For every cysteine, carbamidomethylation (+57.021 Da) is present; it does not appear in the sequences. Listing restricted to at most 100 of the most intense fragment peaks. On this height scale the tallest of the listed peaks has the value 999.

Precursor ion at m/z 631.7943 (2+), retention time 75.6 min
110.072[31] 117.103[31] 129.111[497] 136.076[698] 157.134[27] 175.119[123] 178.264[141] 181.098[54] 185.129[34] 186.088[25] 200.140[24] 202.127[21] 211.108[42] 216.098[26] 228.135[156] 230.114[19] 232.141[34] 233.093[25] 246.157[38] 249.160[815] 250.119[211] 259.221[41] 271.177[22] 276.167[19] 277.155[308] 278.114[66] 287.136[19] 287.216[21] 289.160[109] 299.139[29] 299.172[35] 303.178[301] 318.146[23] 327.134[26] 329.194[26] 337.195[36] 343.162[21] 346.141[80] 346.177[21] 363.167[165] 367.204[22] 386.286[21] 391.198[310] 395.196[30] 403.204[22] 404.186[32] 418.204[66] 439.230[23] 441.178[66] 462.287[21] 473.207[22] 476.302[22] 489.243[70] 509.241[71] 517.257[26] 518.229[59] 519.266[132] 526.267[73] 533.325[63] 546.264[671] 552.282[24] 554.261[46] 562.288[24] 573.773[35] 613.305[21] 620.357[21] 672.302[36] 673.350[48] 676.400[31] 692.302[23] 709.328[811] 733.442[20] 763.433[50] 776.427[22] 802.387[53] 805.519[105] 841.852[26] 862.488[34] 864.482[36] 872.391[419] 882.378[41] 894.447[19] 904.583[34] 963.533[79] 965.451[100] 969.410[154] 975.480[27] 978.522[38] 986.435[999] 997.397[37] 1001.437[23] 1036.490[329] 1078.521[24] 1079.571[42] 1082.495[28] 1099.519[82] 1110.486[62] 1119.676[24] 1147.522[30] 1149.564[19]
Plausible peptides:
#1 YLNYYGADAGR: confident
Modifications: none
Chemical formula: C57H79N15O18
Calculated monoisotopic mass: 1261.5728 Da
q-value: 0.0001
Precursor neutral mass: 1261.574 Da
Stretches of unproven order: none
Labelled peaks:
986.435,y9
249.160,a2
709.328,y7
136.076,Imm-Y
546.264,y6
872.391,y8
391.198,b3
277.155,b2
303.178,y3
250.119,NY-28 internal
228.135,LN internal
969.410,y9-17
175.119,y1
1099.519,y10
526.267,a4
489.243,y5
278.114,NY internal
418.204,y4
441.178,NYY internal
554.261,b4
232.141,y2
299.139,YY-28 internal
1082.495,y10-17
327.134,YY internal
200.140,LN-28 internal
692.302,y7-17

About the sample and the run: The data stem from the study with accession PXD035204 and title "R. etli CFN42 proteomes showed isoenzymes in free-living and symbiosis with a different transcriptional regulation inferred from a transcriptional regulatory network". The sample was sourced from Rhizobium etli CFN 42. The sample: strain: CFN42; material: free-living cells; setting: free-living culture; time: 6 h growth; medium: minimal medium with ammonium chloride and succinate. The enzyme used for digestion was trypsin. Fragmentation by HCD; spectra measured on LTQ.